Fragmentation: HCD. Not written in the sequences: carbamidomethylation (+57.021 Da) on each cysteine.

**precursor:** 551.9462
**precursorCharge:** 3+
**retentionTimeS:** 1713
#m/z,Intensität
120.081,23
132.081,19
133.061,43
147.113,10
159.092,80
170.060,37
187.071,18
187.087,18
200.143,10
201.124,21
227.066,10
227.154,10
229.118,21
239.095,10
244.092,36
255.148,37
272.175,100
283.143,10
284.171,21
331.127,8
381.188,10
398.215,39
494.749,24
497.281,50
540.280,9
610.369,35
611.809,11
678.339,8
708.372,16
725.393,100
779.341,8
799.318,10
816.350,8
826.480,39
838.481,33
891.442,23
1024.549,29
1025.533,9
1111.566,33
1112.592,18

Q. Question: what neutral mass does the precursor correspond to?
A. Neutral mass = 3 × (m/z − 1.00728) = 1652.817 Da.

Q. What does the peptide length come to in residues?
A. 14 residues in total.

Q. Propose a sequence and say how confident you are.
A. WIDQSGEIDIVNHK (99%)

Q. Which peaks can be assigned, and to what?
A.
* 272.175 = a2
* 725.393 = y6
* 159.092 = imm W
* 497.281 = y4
* 398.215 = y3
* 244.092 = int(DQ)
* 610.369 = y5
* 838.481 = y7
* 1111.566 = y10
* 1024.549 = y9
* 284.171 = y2
* 229.118 = int(ID)
* 201.124 = int(ID-CO)
* 187.071 = int(GE)
* 708.372 = y6-NH3
* 611.809 = y11-NH3 2+
* 381.188 = y3-NH3
* 147.113 = y1
* 799.318 = b7-NH3
* 331.127 = int(DQS)
* 816.350 = b7

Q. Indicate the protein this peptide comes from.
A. Oxysterol-binding protein 1 (OSBP, P22059), residues 591 to 604.

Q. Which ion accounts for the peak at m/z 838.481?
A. The annotation at m/z 838.481 is y7, which stands for the last 7 residues (IDIVNHK), charge 1+.

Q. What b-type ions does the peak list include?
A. b7.

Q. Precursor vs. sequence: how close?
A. The m/z calculates to 551.9459, so the error is +0.6 ppm.